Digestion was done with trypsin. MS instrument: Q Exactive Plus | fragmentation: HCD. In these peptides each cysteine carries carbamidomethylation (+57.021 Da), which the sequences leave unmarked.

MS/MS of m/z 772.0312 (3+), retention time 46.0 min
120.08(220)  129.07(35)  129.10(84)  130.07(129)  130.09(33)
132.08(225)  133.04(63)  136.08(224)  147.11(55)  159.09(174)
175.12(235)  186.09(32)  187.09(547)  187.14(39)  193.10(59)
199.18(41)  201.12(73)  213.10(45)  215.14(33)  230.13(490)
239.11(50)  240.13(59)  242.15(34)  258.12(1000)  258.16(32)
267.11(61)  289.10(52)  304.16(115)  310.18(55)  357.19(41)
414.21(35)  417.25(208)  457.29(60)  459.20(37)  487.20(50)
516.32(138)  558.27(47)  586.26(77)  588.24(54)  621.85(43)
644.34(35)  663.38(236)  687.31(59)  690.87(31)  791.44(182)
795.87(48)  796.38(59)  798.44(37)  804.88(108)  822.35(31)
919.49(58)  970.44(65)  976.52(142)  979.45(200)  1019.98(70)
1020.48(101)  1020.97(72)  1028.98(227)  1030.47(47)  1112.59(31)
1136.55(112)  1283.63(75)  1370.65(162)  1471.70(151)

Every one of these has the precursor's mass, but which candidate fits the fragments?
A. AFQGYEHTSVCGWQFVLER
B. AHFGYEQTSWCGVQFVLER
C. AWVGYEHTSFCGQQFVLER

Option C, AWVGYEHTSFCGQQFVLER.

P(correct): 0.99
Peak identities:
  258.12 b2
  230.13 a2
  663.38 y5
  175.12 y1
  1028.98 y17(2+)
  136.08 imm(Y)
  120.08 imm(F)
  417.25 y3
  979.45 y16(2+)
  791.44 y6
  159.09 imm(W)
  1370.65 y11
  1471.70 y12
  976.52 y8
  516.32 y4
  304.16 y2
  1136.55 y9
  804.88 y13(2+)
  1020.48 y17-NH3(2+)
  1283.63 y10
  1019.98 y17-H2O(2+)
  970.44 y16-H2O(2+)
  133.04 imm(C(cam))
  267.11 EH internal
  796.38 y13-NH3(2+)
  919.49 y7
  239.11 HT internal
  487.20 GYEH internal
  795.87 y13-H2O(2+)
  357.19 b3
  414.21 b4
  186.09 GQ internal